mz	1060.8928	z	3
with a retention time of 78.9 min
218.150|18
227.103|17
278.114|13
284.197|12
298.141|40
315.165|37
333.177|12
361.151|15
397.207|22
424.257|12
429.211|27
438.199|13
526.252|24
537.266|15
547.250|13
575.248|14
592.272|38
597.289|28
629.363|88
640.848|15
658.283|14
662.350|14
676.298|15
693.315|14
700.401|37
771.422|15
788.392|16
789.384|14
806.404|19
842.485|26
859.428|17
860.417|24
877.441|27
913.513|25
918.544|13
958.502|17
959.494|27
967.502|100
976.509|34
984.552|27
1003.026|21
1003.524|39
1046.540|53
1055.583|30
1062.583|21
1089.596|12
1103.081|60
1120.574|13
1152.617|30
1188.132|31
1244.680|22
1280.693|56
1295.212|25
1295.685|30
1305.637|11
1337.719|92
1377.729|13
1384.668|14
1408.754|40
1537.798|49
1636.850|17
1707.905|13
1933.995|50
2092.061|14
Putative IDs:
1. TNVNYTLAVISAPEAVEAGPGAAAAAAAPAKDAK (99%)
Modified residues: none
Formula: C139H226N38O47
Theoretical neutral mass: 3179.6463 Da
Precursor error: +3.2 ppm
Share of listed intensity explained: 87%
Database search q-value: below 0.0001
Species: Myxococcus xanthus
Observed mass: 3179.657 Da
Stretches of unproven order: T1-V3, P13-E14, P20-A22, P29-K31, A33-K34
Peak labels: {"y22++": 967.502, "y16": 1337.719, "y6": 629.363, "y25++": 1103.081, "y15": 1280.693, "y24++": 1046.540, "y22": 1933.995, "y18": 1537.798, "y17": 1408.754, "b3-NH3": 298.141, "y23++ isotope": 1003.524, "b5": 592.272, "y7": 700.401, "b3": 315.165, "b9": 976.509, "y27++": 1188.132, "y12": 1055.583, "y26++": 1152.617, "internal PEAVEA": 597.289, "b4": 429.211, "b8": 877.441, "b9-NH3": 959.494, "y11": 984.552, "y9": 842.485, "y29++": 1295.212, "y10": 913.513, "b8-NH3": 860.417, "internal PEAVE": 526.252, "y28++": 1244.680, "internal PEAV": 397.207, "y23++": 1003.026, "b7": 806.404, "y2": 218.150, "y19": 1636.850, "b8-H2O": 859.428, "b9-H2O": 958.502, "internal PE": 227.103, "b7-H2O": 788.392, "b6-NH3": 676.298, "y15++": 640.848, "b5-NH3": 575.248, "b7-NH3": 789.384, "y24": 2092.061, "b6": 693.315, "internal NY": 278.114, "y20": 1707.905, "y3": 333.177, "internal LAV": 284.197, "b10": 1089.596}

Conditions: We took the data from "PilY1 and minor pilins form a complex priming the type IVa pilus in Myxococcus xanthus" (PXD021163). Sample source (organism): Myxococcus xanthus DK 1622. Sample details: strain: DK1622 derivative. The proteins were cleaved with trypsin. Source instrument: Q Exactive.